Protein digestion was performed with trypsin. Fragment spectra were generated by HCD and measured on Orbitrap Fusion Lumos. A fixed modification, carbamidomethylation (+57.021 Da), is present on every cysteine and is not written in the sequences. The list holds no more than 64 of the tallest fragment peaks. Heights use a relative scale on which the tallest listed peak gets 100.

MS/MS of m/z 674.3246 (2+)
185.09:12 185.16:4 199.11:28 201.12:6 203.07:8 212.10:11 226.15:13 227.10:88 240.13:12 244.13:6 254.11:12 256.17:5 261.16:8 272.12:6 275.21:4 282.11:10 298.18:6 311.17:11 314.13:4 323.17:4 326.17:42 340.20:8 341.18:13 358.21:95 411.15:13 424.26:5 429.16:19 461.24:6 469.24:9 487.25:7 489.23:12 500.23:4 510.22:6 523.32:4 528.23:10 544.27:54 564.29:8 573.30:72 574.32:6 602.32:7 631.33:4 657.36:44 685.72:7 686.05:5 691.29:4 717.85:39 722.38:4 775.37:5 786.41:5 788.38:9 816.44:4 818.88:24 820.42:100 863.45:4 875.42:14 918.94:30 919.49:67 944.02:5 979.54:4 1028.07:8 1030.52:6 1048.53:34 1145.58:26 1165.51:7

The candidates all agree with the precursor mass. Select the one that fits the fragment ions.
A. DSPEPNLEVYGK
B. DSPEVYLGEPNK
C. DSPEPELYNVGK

DSPEVYLGEPNK, listed as B.

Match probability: 0.99
Labelled peaks: 261.16 = y2, 358.21 = y3, 487.25 = y4, 544.27 = y5, 657.36 = y6, 820.42 = y7, 919.49 = y8, 1048.53 = y9, 1145.58 = y10, 573.30 = y10 2+, 203.07 = b2, 429.16 = b4, 528.23 = b5, 691.29 = b6, 244.13 = y2-NH3, 340.20 = y3-H2O, 341.18 = y3-NH3, 469.24 = y4-H2O, 1030.52 = y9-H2O, 564.29 = y10-H2O 2+, 282.11 = b3-H2O, 411.15 = b4-H2O, 510.22 = b5-H2O, 272.12 = a3, 500.23 = a5, 185.09 = int SP, 199.11 = int PE-CO, 212.10 = int PN, 227.10 = int PE, 314.13 = int SPE, 326.17 = int PEV, 489.23 = int PEVY, 602.32 = int PEVYL